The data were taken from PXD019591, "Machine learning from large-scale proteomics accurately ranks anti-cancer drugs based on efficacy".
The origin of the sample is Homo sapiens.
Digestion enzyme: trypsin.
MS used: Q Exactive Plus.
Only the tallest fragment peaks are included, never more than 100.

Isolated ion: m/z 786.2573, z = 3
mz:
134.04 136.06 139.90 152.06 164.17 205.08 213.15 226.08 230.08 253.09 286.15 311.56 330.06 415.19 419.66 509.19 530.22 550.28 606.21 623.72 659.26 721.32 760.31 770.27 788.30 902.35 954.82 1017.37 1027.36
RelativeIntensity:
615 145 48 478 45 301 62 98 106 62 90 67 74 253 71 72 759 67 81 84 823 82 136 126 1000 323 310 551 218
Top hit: REEDEENDNDNES[+79.9663]DHDEAD
Estimated confidence: 0.99
Other candidates: none in contention
Calculated monoisotopic mass: 2355.7521 Da | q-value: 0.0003 | Observed mass: 2355.750 Da | Termini: one end was not made by the enzyme
Ions assigned: {"y1": 134.04, "y2": 205.08, "b2": 286.15, "b3": 415.19, "b4": 530.22, "b5": 659.26, "b6": 788.30, "b7": 902.35, "b8": 1017.37, "b8 2+": 509.19, "b10 2+": 623.72, "b15 2+": 954.82, "y7-H3PO4": 770.27, "a6": 760.31, "internal ND": 230.08, "internal DH": 253.09}